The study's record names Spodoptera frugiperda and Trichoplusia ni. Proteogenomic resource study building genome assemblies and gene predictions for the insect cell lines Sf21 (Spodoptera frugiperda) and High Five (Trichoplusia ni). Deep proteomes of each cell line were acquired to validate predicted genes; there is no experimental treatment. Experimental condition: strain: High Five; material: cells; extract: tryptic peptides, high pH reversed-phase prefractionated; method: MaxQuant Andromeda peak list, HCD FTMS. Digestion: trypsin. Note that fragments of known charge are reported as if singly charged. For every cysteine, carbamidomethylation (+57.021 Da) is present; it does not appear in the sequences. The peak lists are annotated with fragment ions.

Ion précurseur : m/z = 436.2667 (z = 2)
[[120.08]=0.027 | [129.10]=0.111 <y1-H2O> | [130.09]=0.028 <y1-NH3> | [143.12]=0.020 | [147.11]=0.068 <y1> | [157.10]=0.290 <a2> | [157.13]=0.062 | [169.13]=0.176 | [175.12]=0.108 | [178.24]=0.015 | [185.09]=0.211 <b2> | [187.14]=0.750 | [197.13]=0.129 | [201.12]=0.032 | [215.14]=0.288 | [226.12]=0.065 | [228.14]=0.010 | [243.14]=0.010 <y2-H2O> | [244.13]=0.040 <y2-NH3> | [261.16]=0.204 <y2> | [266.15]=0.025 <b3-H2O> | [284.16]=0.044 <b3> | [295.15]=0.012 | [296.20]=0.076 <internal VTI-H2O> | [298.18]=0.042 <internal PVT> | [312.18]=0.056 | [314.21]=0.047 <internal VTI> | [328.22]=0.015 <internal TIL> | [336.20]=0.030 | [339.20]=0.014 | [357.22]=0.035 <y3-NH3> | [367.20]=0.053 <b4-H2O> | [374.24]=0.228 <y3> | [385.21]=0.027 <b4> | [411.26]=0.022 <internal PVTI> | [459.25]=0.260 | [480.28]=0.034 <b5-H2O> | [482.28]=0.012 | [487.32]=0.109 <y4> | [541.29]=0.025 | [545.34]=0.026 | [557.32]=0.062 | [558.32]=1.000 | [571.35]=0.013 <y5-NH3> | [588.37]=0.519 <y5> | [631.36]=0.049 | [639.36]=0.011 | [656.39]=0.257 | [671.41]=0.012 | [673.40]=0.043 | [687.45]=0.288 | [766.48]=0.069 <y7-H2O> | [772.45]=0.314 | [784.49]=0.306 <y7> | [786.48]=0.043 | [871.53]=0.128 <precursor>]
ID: SPVTILNK
Probability correct: 99%
Could also be: none
Monoisotopic mass: 870.5175 Da
Error: +1.6 ppm
Cleavages seen: 7 of 7
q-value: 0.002
Measured neutral mass: 870.519 Da
Residues whose order the peaks leave open: none